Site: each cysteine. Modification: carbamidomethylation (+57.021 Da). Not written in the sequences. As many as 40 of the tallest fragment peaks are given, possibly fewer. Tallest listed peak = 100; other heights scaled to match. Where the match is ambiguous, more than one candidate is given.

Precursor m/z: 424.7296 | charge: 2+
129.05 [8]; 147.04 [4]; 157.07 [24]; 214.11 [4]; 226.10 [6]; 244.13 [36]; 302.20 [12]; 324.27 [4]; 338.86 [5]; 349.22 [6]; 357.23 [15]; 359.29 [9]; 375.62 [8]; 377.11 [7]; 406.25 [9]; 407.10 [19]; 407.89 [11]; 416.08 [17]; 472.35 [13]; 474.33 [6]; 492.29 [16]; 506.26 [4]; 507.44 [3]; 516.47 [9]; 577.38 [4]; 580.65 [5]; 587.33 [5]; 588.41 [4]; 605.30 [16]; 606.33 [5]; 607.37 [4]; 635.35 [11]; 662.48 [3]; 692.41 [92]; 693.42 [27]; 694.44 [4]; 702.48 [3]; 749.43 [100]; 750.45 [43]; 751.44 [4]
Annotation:
| m/z | ion |
|---|---|
| 147.04 | y1 |
| 244.13 | y2 |
| 357.23 | y3 |
| 472.35 | y4 |
| 635.35 | y5 |
| 692.41 | y6 |
| 749.43 | y7 |
| 157.07 | b2 |
| 214.11 | b3 |
| 377.11 | b4 |
| 492.29 | b5 |
| 605.30 | b6 |
| 702.48 | b7 |
| 226.10 | y2-H2O |
| 474.33 | b5-H2O |
| 587.33 | b6-H2O |
| 349.22 | a4 |
| 577.38 | a6 |
| 129.05 | a2 or y1-H2O |
| 606.33 | b6 iso1 |
| 693.42 | y6 iso1 |
| 750.45 | y7 iso1 |
Sequence: VGGYDIPK
Match confidence: 99%
Mods: none
Chemical formula: C39H61N9O12
Calculated mass: 847.4440 Da
Cleavages seen: 7 of 7
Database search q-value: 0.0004
Neutral mass: 847.445 Da
Order not shown by the fragments: none

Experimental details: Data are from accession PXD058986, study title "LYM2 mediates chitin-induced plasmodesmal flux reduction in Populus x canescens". The sample originates from Populus tremula x Populus alba. The study asks whether poplar LYM2 paralogs and PcLYM2-2 splice variants are made as proteins and bind chitin. Leaf protein extracts of soil-grown grey poplar were enriched on chitin magnetic beads, and the pull-downs were separated by SDS-PAGE, digested in-gel and analysed by LC-MS/MS; there is no control group. The sample: strain: INRA 717-1B4; material: leaf; extract: chitin bead affinity pull-down, SDS-PAGE gel slice in-gel tryptic digest. The protease here was trypsin. Instrument = LTQ Orbitrap Velos. The fragment scans are low resolution (about ±0.5 m/z).